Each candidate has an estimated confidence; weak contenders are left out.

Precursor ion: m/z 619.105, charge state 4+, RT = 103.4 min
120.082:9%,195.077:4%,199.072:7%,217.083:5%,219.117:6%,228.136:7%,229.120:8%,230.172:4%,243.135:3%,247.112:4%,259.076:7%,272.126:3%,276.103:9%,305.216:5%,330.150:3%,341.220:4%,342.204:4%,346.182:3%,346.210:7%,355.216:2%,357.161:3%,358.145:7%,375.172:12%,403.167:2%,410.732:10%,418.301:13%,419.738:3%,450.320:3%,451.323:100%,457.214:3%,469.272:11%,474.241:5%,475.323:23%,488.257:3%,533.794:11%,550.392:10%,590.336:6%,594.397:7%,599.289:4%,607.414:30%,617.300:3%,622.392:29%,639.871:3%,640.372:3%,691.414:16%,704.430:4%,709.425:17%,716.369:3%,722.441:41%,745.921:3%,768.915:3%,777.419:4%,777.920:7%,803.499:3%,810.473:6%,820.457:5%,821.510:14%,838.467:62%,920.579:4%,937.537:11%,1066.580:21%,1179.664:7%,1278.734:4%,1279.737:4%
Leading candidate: (+304.21)-LGFSEVELVQM(+15.99)VVDGVK(+304.21) (prob. 99%)
Mods: a TMTpro tag on the N-terminus, oxidation on M11 and a TMTpro tag on K17 | Calculated monoisotopic mass: 2472.3795 Da | Intensity explained: 82% | Backbone bonds with an ion: 15 of 16 | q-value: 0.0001 | Protein: Creatine kinase B-type (Ckb, Q04447) | Stretches of unproven order: Q10-M11
Peak labels:
120.082:9% = F immonium,195.077:4% = none,199.072:7% = internal SE-18,217.083:5% = internal SE,219.117:6% = internal M(+15.99)V-28,228.136:7% = internal VQ,229.120:8% = internal EV,230.172:4% = none,243.135:3% = internal EL,247.112:4% = internal M(+15.99)V,259.076:7% = none,272.126:3% = internal VDG,276.103:9% = internal QM(+15.99),305.216:5% = whole tag,330.150:3% = none,341.220:4% = internal LVQ,342.204:4% = internal VEL,346.182:3% = internal M(+15.99)VV,346.210:7% = none,355.216:2% = none,357.161:3% = none,358.145:7% = none,375.172:12% = internal VQM(+15.99),403.167:2% = none,410.732:10% = none,418.301:13% = b1,419.738:3% = none,450.320:3% = none,451.323:100% = y1,457.214:3% = none,469.272:11% = none,474.241:5% = internal VQM(+15.99)V,475.323:23% = b2,488.257:3% = internal LVQM(+15.99),533.794:11% = none,550.392:10% = y2,590.336:6% = none,594.397:7% = a3,599.289:4% = none,607.414:30% = y3,617.300:3% = none,622.392:29% = b3,639.871:3% = none,640.372:3% = none,691.414:16% = b4-18,704.430:4% = y4-18,709.425:17% = b4,716.369:3% = none,722.441:41% = y4,745.921:3% = none,768.915:3% = none,777.419:4% = none,777.920:7% = none,803.499:3% = y5-18,810.473:6% = a5,820.457:5% = b5-18,821.510:14% = y5,838.467:62% = b5,920.579:4% = y6,937.537:11% = b6,1066.580:21% = b7,1179.664:7% = b8,1278.734:4% = b9,1279.737:4% = b9 13C

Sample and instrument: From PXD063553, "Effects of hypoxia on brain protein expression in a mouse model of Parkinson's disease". Sample organism: Mus musculus. Conditions of this sample: strain: C57BL/6J; material: substantia nigra; extract: phosphopeptide enrichment (Fe-NTA); method: TMTpro multiplex, Orbitrap LC-MS/MS; mixed conditions: alpha-synuclein monomer or preformed fibril injection, normoxia (21% oxygen) or hypoxia (11% oxygen). Digest: trypsin. Fragmentation was done with HCD.